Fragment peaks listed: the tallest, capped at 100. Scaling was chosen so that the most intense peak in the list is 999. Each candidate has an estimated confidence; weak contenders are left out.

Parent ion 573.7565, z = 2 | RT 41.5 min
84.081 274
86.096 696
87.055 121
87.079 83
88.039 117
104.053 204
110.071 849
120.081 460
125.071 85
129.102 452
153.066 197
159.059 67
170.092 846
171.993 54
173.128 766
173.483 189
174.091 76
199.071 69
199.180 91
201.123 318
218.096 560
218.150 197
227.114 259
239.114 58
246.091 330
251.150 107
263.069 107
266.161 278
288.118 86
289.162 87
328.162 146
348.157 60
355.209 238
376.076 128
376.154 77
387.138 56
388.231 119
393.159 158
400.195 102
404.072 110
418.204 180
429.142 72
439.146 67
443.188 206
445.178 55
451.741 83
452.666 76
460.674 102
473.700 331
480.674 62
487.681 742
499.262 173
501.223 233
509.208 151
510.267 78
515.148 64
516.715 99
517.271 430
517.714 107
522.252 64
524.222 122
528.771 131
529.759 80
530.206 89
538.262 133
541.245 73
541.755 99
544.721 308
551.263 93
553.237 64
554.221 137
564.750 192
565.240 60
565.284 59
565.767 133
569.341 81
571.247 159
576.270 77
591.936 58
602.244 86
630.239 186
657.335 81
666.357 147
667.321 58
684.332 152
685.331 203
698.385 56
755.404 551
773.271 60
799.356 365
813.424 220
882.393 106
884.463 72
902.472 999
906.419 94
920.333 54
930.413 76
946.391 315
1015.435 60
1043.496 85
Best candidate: SLM[Oxidation]DLQDTHA
Reliability: confident, 99%
Close rivals: none
Monoisotopic mass: 1145.5023 Da
Precursor error: -3.3 ppm
Bond coverage: 7 of 9
Protein match: Ras GTPase-activating protein nGAP (RASAL2, Q9UJF2)
Location: 708-717
Measured neutral mass: 1145.498 Da
Order not fixed by the main ion series: S1-L2, H9-A10
Marked peaks: 86.096 is L/I immonium, 88.039 is D immonium, 104.053 is M immonium, 110.071 is H immonium, 173.128 is a2+, 201.123 is b2+, 227.114 is y2+, 328.162 is y3+, 348.157 is b3+, 376.154 is internal LM[Oxidation]D, 443.188 is y4+, 445.178 is b4-H2O+, 473.700 is y8++, 541.755 is precursor-CH4SO++, 553.237 is y5-H2O+, 554.221 is y5-NH3+, 564.750 is precursor-H2O++, 565.240 is precursor-NH3++, 571.247 is y5+, 576.270 is b5+, 684.332 is y6+, 799.356 is y7+, 882.393 is y8-CH4SO+, 946.391 is y8+
Looks chimeric with: NMFGETLHKA (2+), giving 218.150 is y2+, 246.091 is b2+, 355.209 is y3+, 393.159 is b3+, 569.341 is y5+, 698.385 is y6+, 755.404 is y7+, 902.472 is y8+, 930.413 is b8+

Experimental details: The sample comes from Homo sapiens. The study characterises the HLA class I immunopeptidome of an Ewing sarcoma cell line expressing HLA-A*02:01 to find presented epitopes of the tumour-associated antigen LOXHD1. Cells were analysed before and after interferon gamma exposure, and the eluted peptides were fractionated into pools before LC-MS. Recorded for this sample: run type: fraction series; strain: SK-N-MC expressing HLA-A*02:01; material: cells; health: Ewing sarcoma; treatment: interferon gamma; dose: 100 IU/mL; time: 24 h; extract: HLA class I peptides (bb7.2 immunoprecipitation); fraction: 8. Digestion enzyme: none used. Instrument: Orbitrap Fusion; fragmentation: HCD.